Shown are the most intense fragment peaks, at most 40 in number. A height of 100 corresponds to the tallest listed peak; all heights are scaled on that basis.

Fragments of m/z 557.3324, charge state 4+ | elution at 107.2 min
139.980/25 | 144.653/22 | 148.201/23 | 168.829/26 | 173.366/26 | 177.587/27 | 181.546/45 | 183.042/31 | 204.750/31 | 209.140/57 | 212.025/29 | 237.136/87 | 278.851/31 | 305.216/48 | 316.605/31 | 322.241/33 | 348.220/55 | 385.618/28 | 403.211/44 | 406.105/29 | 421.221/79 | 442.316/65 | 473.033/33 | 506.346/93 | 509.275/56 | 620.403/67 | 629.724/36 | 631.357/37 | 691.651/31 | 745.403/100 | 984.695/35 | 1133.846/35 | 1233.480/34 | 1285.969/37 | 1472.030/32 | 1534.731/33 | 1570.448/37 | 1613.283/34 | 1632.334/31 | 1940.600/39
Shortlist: {"HVPSPLNLEEVQK[+304.2071]K[+304.2071]": "very strong, 99%"}
Molecular formula: C88[13C]14H170N22[15N]4O28
Theoretical neutral mass: 2225.3029 Da
Error: -1.1 ppm
Intensity explained: 44%
Bond coverage: 7 of 13
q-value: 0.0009
Source protein: SH3-containing GRB2-like protein 3-interacting protein 1 (Sgip1, Q8VD37)
Location: 368-381
Protein's organism: Mus musculus
Measured neutral mass: 2225.300 Da
Peak identities: a2 at 209.140; b2 at 237.136; tag ion at 305.216; b4-H2O at 403.211; b4 at 421.221; y2^2 at 442.316; y3^2 at 506.346; int PSPLN at 509.275; y5^2 at 620.403; b6 at 631.357; b7 at 745.403

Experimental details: The sample was prepared from Mus musculus. Recorded for this sample: strain: Ts65Dn x B6C3F1 offspring; material: cerebral cortex synaptic fraction; extract: Triton-insoluble synaptic fraction. The sample was digested using trypsin. Recorded on Orbitrap Fusion.